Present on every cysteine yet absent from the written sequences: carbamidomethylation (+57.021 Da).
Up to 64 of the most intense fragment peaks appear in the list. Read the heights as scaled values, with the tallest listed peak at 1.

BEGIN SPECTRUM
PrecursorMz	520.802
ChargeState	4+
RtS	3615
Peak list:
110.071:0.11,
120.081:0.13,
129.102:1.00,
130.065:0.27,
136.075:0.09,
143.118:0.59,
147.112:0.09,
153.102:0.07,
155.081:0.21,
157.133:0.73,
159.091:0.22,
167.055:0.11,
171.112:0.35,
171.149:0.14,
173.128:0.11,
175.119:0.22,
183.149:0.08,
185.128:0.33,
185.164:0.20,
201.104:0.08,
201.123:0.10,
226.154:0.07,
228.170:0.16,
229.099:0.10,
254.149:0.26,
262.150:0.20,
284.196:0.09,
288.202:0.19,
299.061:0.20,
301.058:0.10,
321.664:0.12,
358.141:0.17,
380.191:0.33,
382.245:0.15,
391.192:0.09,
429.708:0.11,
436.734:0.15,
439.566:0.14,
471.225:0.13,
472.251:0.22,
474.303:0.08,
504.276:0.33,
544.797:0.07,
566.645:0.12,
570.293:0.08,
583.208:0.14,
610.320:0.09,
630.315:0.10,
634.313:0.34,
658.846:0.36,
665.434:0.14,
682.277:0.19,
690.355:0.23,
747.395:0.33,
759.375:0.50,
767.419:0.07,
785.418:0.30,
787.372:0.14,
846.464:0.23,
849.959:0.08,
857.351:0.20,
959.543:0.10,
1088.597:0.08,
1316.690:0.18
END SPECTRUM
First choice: VAIVKPGVPMEIVLN(deam)KESR, probability 99%
PTMs: deamidation on N15
Formula: C93H162N24O27S
Monoisotopic mass: 2079.1762 Da
Backbone bonds with an ion: 15 of 18
Taxon: Homo sapiens
Precursor neutral mass: 2079.179 Da
Order not fixed by the main ion series: V1-A2, P6-G7, N15-K16
Fragment ions:
175.119	y1+
262.150	y2+
391.192	y3+
634.313	y5+
747.395	y6+
846.464	y7+
959.543	y8+
1088.597	y9+
544.797	y9++
610.320	y10++
1316.690	y11+
658.846	y11++
439.566	y11+++
785.418	y14++
566.645	y15+++
171.112	b2+
284.196	b3+
665.434	b7+
153.102	b2-H2O+
143.118	a2+
254.149	int. PGV
358.141	int. PME
382.245	int. VKPG
471.225	int. PMEI
570.293	int. PMEIV

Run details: Organism(s): Homo sapiens. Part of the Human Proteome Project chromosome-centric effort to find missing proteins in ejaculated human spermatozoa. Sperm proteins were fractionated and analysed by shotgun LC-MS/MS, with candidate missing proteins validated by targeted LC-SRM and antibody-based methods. Conditions of this sample: material: ejaculated spermatozoa. Digest: trypsin. Fragmented using HCD.